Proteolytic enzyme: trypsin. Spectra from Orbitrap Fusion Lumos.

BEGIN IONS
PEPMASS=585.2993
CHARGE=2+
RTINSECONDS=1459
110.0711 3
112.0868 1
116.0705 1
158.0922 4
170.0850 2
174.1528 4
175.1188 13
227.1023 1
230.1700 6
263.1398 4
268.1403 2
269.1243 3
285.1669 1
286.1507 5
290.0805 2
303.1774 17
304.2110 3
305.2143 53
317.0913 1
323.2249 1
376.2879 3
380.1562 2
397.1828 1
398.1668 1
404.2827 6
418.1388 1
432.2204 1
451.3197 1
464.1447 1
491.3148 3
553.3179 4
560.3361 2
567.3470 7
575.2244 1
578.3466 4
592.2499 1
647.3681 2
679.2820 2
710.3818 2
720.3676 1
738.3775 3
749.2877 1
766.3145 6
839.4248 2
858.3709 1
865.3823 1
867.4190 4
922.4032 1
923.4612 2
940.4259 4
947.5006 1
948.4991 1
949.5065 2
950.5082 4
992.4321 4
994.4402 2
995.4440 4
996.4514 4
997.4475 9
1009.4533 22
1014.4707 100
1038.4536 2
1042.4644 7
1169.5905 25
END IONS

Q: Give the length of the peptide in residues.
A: Residue count: 7.

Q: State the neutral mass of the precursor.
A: 1168.584 Da = 2 × (m/z − 1.00728).

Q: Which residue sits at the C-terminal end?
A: Residue: arginine (R).

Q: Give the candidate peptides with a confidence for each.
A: (+304.21)-VSSC(+57.02)EQR
P(correct): 99%

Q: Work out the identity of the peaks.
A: 305.2143 is cleaved tag, 1169.5905 is precursor, 303.1774 is y2, 175.1188 is y1, 404.2827 is b1, 766.3145 is y6, 286.1507 is y2-NH3, 578.3466 is b3, 867.4190 is b5, 158.0922 is y1-NH3, 491.3148 is b2, 738.3775 is b4, 376.2879 is a1, 839.4248 is a5, 710.3818 is a4, 679.2820 is y5, 560.3361 is b3-H2O, 418.1388 is internal-C(+57.02)EQ, 112.0868 is immonium R-NH3, 285.1669 is y2-H2O, 592.2499 is y4, 432.2204 is y3, 749.2877 is y6-NH3, 464.1447 is internal-SSC(+57.02)E, 720.3676 is b4-H2O, 575.2244 is y4-NH3